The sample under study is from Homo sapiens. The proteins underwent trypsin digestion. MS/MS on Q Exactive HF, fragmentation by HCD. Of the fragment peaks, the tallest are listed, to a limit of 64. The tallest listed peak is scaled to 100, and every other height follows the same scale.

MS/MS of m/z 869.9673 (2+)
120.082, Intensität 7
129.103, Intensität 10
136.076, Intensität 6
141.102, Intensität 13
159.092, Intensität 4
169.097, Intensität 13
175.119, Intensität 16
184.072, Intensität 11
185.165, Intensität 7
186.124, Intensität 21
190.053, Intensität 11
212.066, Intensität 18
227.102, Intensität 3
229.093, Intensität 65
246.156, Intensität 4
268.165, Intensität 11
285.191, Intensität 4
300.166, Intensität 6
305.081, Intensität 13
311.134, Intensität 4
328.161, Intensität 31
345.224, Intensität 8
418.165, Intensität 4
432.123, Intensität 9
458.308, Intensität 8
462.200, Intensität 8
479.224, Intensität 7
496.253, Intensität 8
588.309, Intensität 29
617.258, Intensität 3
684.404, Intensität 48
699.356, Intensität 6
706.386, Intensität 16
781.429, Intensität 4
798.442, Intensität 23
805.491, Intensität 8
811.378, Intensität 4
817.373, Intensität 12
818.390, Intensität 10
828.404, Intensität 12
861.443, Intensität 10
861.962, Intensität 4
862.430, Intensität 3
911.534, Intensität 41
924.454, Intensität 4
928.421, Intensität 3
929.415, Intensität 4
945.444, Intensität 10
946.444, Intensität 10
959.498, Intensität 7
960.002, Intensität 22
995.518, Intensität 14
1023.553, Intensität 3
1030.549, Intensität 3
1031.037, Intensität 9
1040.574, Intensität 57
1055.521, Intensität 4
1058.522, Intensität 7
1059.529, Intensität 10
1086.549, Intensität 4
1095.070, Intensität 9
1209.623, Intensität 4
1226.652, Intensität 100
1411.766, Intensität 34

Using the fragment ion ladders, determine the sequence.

The neutral mass of the precursor (m/z 869.9673, 2+) is 1737.920 Da.

Beginning at water plus a proton (19.018), read the y ions from the C-terminus:
y1 175.119: +156.101 = R
y2 246.156: +71.037 = A
y3 345.224: +99.068 = V
y4 458.308: +113.084 = L/I
y6 684.404: +226.096 = a gap, perhaps E + P
y7 798.442: +114.038 = N
y8 911.534: +113.092 = L/I
y9 1040.574: +129.040 = E
y10 1226.652: +186.078 = W
y11 1411.766: +185.114 = K(+57.02)
Last y ion to whole peptide (MH+): 327.16 = an unassigned stretch

b ions read from the N-terminal end; the starting point is a proton (1.007):
b2 229.093: +228.086 = a gap, perhaps M + P, or N + N
b3 328.161: +99.068 = V
b(n) 699.356: +371.195 = an unassigned stretch
b(n) 828.404: +129.048 = E
b(n) 1055.521: +227.117 = a gap, perhaps L/I + N, or Q + V

That gives <228.086>VK[Carbamidomethyl]WELN<226.096>LVAR; these steps do not settle the rest. L is written for L/I.

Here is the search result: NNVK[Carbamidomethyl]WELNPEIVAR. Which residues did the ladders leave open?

228.086 = NN (calculated 228.086)
226.096 = PE (calculated 226.095)
The peptide's calculated mass is 1737.916 Da.

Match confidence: 0.90
Identified fragments: imm W (159.092), y1 (175.119), b2-17 (212.066), PE internal (227.102), b2 (229.093), y2 (246.156), VK[Carbamidomethyl] internal (285.191), a3 (300.166), b3-17 (311.134), b3 (328.161), y3 (345.224), y4 (458.308), b4-17 (496.253), y6 (684.404), b5 (699.356), y11^2 (706.386), y7 (798.442), b6-17 (811.378), b6 (828.404), y8 (911.534), b7-17 (924.454), y9-17 (1023.553), y9 (1040.574), b8 (1055.521), y10-17 (1209.623), y10 (1226.652), y11 (1411.766)